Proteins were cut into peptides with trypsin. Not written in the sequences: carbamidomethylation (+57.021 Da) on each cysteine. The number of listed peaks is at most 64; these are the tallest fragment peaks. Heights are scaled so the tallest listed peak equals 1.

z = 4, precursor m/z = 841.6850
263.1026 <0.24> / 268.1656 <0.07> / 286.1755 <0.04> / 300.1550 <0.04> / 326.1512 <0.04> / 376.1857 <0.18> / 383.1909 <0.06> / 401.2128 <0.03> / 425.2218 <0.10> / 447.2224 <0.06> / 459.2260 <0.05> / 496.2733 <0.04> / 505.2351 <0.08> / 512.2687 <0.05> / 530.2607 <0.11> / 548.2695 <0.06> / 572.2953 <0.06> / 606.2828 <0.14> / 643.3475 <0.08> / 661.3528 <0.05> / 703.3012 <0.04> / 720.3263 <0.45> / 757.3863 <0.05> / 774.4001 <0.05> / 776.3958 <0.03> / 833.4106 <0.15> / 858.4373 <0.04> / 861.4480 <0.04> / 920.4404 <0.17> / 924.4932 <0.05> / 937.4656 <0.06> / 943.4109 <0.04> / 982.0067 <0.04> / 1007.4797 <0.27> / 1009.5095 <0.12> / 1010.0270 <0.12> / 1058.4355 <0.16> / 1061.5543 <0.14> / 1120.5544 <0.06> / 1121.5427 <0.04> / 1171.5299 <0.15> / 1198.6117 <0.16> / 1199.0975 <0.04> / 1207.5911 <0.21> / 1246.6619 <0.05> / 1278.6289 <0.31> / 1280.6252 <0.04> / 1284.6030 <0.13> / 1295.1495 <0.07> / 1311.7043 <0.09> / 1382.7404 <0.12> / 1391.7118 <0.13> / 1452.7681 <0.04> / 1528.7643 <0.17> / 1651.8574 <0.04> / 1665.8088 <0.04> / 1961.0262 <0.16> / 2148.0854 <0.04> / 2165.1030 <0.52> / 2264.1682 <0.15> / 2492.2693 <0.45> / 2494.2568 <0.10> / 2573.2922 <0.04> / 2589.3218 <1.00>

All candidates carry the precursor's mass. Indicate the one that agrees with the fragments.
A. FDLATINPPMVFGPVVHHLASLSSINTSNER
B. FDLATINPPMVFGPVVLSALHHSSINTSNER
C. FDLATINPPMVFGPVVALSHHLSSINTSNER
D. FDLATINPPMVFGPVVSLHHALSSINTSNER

A = FDLATINPPMVFGPVVHHLASLSSINTSNER.

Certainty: 0.99
Ion assignments:
b2	263.1026
int. LAT-H2O	268.1656
int. LAT	286.1755
int. DLA	300.1550
int. PPM	326.1512
b3	376.1857
int. PPMV	425.2218
b4	447.2224
y4	505.2351
b5-H2O	530.2607
b5	548.2695
y5	606.2828
b6-H2O	643.3475
b6	661.3528
y6-NH3	703.3012
y6	720.3263
b7-H2O	757.3863
y7	833.4106
y8	920.4404
y9	1007.4797
y19^2	1009.5095
y10	1120.5544
y11	1207.5911
y12	1278.6289
y24^2	1295.1495
y13	1391.7118
y14	1528.7643
y15	1665.8088
y18	1961.0262
y20-NH3	2148.0854
y20	2165.1030
y21	2264.1682
y23	2492.2693
y24	2589.3218